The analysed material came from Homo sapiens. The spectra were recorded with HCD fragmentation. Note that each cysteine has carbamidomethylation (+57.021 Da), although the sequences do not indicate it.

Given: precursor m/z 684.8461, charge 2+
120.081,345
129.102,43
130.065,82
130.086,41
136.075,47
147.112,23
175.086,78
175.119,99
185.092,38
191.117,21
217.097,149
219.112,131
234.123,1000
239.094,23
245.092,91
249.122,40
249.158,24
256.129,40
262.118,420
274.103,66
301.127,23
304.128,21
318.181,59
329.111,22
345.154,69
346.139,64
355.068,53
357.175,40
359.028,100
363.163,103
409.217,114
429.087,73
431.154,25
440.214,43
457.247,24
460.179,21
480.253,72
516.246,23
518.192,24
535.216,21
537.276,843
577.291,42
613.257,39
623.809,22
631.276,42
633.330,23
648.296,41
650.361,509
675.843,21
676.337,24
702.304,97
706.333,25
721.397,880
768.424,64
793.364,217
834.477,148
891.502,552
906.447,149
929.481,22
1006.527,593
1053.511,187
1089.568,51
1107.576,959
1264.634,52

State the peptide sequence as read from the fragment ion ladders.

In neutral form, the 2+ precursor at m/z 684.8461 has a mass of 1367.678 Da.

y ladder (C-terminus first), start = water + proton (19.018):
y1 175.119: +156.101 = R
y3 409.217: +234.098 = perhaps A + Y, or F + S, or H + P (order unknown)
y4 480.253: +71.036 = A
y5 537.276: +57.023 = G
y6 650.361: +113.085 = L/I
y7 721.397: +71.036 = A
y8 834.477: +113.080 = L/I
y9 891.502: +57.025 = G
y10 1006.527: +115.025 = D
y11 1107.576: +101.049 = T
Between the last y ion and the whole peptide (MH+): 261.11 = perhaps F + N (order unknown)

Beginning at a proton (1.007), read the b ions from the N-terminus:
b2 262.118: +261.111 = perhaps F + N (order unknown)
b3 363.163: +101.045 = T
b5 535.216: +172.053 = perhaps D + G (order unknown)
b6 648.296: +113.080 = L/I

So far the sequence reads <gap 261.111>TDGLALGA<gap 234.098>R, with masses in place of the unread parts. Any L could be I.

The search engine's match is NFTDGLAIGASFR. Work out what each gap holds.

261.111: NF, 261.111 by calculation
234.098: SF, 234.100 by calculation
Peptide mass: 1367.683 Da (calculated).

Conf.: 0.99
Peak identities:
ion	m/z
a2	234.123
y11	1107.576
y7	721.397
y5	537.276
y10	1006.527
y9	891.502
y6	650.361
b2	262.118
F immonium	120.081
y8	834.477
y3	409.217
b3	363.163
y1	175.119
b7-NH3	702.304
b2-NH3	245.092
y4	480.253
b3-H2O	345.154
internal-TDG	274.103
b3-NH3	346.139
y11-H2O	1089.568
b6-NH3	631.276
b6	648.296
internal-DGLA	357.175
internal-FT	249.122
b5-NH3	518.192
prec-NH3^2+	676.337
y6-NH3	633.330
b5	535.216
prec-H2O^2+	675.843
b4-H2O	460.179